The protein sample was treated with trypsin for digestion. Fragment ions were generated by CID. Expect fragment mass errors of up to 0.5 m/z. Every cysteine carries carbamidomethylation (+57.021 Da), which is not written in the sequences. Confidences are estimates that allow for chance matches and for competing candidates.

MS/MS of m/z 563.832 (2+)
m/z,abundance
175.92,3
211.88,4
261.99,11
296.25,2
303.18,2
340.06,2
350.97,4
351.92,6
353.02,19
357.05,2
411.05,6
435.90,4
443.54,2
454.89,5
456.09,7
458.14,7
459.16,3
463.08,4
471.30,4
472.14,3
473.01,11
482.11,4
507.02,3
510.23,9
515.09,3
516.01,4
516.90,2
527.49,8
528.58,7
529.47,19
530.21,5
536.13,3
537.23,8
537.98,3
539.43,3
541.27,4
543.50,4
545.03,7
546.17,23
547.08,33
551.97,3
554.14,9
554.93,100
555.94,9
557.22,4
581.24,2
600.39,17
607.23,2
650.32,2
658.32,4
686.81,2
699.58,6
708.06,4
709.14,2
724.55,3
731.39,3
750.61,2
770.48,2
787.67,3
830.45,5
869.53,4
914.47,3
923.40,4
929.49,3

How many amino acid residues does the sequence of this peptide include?
11 residues.

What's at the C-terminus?
Residue: arginine (R).

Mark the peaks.
529.47 [y_5] | 600.39 [y_6 +A] | 699.58 [y_7 +V] | 527.49 [b_5] | 510.23 [b_5-NH3] | 554.93 [precursor-H2O^2+]

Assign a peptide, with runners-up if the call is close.
1. QEVAVAAGLLR	secure, 99%